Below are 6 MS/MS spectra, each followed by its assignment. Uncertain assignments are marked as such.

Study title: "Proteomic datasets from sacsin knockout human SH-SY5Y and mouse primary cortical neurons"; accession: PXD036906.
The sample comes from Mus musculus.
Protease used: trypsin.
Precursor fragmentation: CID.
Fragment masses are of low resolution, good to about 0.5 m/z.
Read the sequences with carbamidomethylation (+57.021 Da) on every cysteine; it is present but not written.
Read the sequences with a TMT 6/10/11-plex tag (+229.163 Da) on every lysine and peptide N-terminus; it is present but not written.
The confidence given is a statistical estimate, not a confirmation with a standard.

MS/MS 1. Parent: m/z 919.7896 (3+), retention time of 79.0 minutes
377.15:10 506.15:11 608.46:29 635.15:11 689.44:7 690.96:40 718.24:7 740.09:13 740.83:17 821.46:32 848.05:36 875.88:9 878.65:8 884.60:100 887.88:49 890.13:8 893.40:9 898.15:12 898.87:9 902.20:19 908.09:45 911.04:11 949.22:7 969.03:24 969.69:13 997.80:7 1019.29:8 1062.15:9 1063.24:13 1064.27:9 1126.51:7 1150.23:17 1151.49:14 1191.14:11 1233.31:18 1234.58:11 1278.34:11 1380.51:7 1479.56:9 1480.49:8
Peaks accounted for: 377.15 -> y3 or b1, 506.15 -> y4, 635.15 -> y5, 689.44 -> y12++, 690.96 -> b10++, 718.24 -> b4, 740.83 -> b11++, 821.46 -> y7, 848.05 -> b13++, 902.20 -> b6-H2O, 949.22 -> y8, 969.03 -> b15++, 997.80 -> b16++, 1019.29 -> b7, 1062.15 -> b17++, 1063.24 -> y9, 1064.27 -> y9 13C, 1126.51 -> b18++, 1150.23 -> y10, 1191.14 -> y21++ or b19++, 1278.34 -> y11, 1380.51 -> b10, 1479.56 -> b11, 1480.49 -> b11 13C
Candidate: FQNVN[Deamidated]SVTLFVQSNQGEEETTR
Match probability: 0.75
Other candidates: FQN[Deamidated]VNSVTLFVQSNQGEEETTR - 0.20
Too few site-determining ions to place the modification firmly.
Observed mass: 2756.347 Da

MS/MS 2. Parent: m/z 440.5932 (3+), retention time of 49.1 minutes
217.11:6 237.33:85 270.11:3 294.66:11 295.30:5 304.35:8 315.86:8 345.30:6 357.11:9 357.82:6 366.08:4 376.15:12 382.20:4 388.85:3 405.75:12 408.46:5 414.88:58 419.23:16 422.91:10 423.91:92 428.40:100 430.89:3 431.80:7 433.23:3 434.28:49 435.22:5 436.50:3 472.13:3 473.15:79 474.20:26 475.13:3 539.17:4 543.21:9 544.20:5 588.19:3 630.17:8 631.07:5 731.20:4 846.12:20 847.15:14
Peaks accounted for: 237.33 -> y2++, 294.66 -> y3++, 345.30 -> y4++, 357.11 -> b5-H2O++, 366.08 -> b5++, 376.15 -> y1, 414.88 -> b6-H2O++, 423.91 -> b6++, 434.28 -> p-H2O+++, 473.15 -> y2, 474.20 -> y2 13C, 543.21 -> b3, 588.19 -> y3, 630.17 -> b4, 731.20 -> b5
Candidate: EALSTDPK as its M+1 isotope
Match probability: 0.98
Molecular formula: C52[13C]8H101N11[15N]2O19; Explained intensity: 64%; Observed mass: 1318.758 Da (M+1 peak)

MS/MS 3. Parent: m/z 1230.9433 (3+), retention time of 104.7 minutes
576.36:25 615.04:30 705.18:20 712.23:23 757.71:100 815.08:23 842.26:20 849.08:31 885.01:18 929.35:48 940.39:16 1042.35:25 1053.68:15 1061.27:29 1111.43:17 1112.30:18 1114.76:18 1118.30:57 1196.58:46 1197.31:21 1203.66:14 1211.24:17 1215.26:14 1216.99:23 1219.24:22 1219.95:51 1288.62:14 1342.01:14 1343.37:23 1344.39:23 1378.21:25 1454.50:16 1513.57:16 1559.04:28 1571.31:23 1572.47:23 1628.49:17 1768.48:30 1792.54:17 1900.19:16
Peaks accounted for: 576.36 -> y3, 705.18 -> y4, 712.23 -> b3, 757.71 -> y11++, 815.08 -> y12++ or b12++, 842.26 -> y5, 929.35 -> y6, 1042.35 -> y7, 1111.43 -> b7, 1118.30 -> b18++, 1343.37 -> y9, 1344.39 -> y9 13C, 1513.57 -> y11, 1571.31 -> b11 or y26++, 1628.49 -> b12 or y12
Candidate: TW[Dioxidation]YVQATCATQGTGLYDGLDWLSHELSK
Match probability: 0.85
Molecular formula: C159[13C]8H250N38[15N]2O52S; Explained intensity: 45%; Observed mass: 3689.808 Da

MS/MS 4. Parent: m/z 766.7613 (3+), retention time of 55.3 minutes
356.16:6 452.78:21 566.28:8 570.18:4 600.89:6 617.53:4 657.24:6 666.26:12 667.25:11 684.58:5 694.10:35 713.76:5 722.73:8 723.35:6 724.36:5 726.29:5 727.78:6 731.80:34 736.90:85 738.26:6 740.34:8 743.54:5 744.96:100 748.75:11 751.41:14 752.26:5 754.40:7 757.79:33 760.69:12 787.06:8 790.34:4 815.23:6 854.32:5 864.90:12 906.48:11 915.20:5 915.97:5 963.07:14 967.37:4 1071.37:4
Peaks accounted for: 356.16 -> y3, 452.78 -> b4++, 566.28 -> b6++, 570.18 -> y5, 666.26 -> b8++, 694.10 -> b16+++, 722.73 -> b9++, 726.29 -> y7, 751.41 -> b10++, 760.69 -> p-H2O+++, 787.06 -> b11++, 854.32 -> y9, 864.90 -> b13++, 906.48 -> b14-H2O++, 963.07 -> b15-H2O++, 967.37 -> y10
Candidate: SKDDQVTVIGAGVTLHEA
Match probability: 0.99
Molecular formula: C94[13C]8H170N24[15N]2O33; Explained intensity: 32%; Observed mass: 2297.262 Da

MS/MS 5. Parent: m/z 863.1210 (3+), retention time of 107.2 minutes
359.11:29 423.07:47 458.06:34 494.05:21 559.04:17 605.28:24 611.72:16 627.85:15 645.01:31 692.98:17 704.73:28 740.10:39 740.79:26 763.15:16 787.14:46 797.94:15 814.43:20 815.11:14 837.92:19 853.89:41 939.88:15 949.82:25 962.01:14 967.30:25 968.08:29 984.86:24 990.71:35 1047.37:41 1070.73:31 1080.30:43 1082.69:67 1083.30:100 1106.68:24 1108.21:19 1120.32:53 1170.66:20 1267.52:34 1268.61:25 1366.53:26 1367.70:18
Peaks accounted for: 423.07 -> y4, 494.05 -> y5 or b2, 704.73 -> b12++, 740.79 -> b13++, 1047.37 -> b18++, 1083.30 -> b19++
Candidate: YTIVVSATASDAAPLQYLAPYSG
Match probability: 0.60
Observed mass: 2586.341 Da

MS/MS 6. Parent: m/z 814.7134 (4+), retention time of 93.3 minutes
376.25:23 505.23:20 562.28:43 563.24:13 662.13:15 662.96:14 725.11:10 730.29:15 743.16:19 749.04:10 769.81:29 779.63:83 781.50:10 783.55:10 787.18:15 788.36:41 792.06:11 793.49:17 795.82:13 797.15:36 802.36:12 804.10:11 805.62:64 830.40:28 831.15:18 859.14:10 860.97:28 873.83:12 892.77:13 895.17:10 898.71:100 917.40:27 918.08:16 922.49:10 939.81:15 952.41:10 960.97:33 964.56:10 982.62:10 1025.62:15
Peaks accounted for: 376.25 -> y1, 505.23 -> y2, 562.28 -> y3, 563.24 -> y3 13C, 788.36 -> y5, 804.10 -> b12++, 918.08 -> y15++, 939.81 -> b15++
Candidate: KPSPTPGSLPGEGTLQSLTCLIGEK as its M+1 isotope
Match probability: 0.90
Molecular formula: C135[13C]12H247N32[15N]3O44S; Explained intensity: 20%; Observed mass: 3254.824 Da (M+1 peak)